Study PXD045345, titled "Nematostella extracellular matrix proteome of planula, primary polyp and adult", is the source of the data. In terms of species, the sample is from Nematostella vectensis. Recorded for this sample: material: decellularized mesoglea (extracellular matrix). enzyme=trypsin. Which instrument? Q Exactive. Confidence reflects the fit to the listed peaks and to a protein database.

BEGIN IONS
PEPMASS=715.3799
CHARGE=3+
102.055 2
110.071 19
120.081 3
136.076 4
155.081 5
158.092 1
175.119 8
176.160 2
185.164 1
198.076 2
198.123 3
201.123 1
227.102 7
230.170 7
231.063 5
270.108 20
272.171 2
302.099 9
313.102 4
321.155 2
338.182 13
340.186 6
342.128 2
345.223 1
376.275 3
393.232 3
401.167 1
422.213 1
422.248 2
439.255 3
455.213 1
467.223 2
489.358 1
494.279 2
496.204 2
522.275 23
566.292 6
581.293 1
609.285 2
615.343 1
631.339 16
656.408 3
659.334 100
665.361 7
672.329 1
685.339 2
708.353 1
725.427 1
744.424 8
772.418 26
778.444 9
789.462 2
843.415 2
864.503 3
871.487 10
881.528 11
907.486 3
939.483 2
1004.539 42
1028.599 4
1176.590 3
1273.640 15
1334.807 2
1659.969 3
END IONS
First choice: (tmt)-YEHIVPGDPELVVEYR
Confidence: firm
PTMs: a TMT 6/10/11-plex tag on the N-terminus; Intensity explained: 82%; Backbone bonds with an ion: 14 of 15; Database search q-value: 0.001; Residues whose order the peaks leave open: G7-D8
What each peak is:
imm E 102.055
imm H 110.071
imm Y 136.076
PG internal 155.081
y1-NH3 158.092
y1 175.119
PE internal 227.102
intact tag 230.170
PGD internal 270.108
y2-NH3 321.155
y2 338.182
PEL internal 340.186
DPE internal 342.128
b1 393.232
PELV internal 439.255
DPEL internal 455.213
y3 467.223
a2 494.279
PGDPE internal 496.204
b2 522.275
y4 566.292
PGDPEL internal 609.285
a3 631.339
b3 659.334
y5 665.361
a4 744.424
b4 772.418
y6 778.444
b5 871.487
y7 907.486
y8 1004.539
y10 1176.590
y11 1273.640